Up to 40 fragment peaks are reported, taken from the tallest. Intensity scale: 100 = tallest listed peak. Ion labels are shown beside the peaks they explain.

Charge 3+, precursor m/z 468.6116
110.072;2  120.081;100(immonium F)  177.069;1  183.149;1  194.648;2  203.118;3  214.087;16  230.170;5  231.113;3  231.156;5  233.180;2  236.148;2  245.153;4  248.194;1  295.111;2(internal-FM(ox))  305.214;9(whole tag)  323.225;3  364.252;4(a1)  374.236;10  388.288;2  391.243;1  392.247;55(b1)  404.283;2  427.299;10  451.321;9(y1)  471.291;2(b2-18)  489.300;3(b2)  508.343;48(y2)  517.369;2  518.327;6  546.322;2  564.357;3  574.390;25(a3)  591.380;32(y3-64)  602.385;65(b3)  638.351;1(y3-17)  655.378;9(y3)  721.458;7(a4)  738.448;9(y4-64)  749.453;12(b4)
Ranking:
1) (tmtpro)-SPLFM(ox)GK(tmtpro) | 0.99
PTMs: a TMTpro tag on the N-terminus, oxidation on M5 and a TMTpro tag on K7 | Theoretical neutral mass: 1402.8140 Da | From protein: Alpha-1-antitrypsin (SERPINA1, P01009) | Location: 405-411 | Protein's organism: Homo sapiens | Neutral mass: 1402.813 Da | Residues whose order the peaks leave open: none

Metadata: The sample under study is from Homo sapiens. The peptides result from digestion with trypsin. Acquired on Q Exactive HF-X. Peaks come from MaxQuant's processed lists, in which most multiply charged fragments are given as 1+.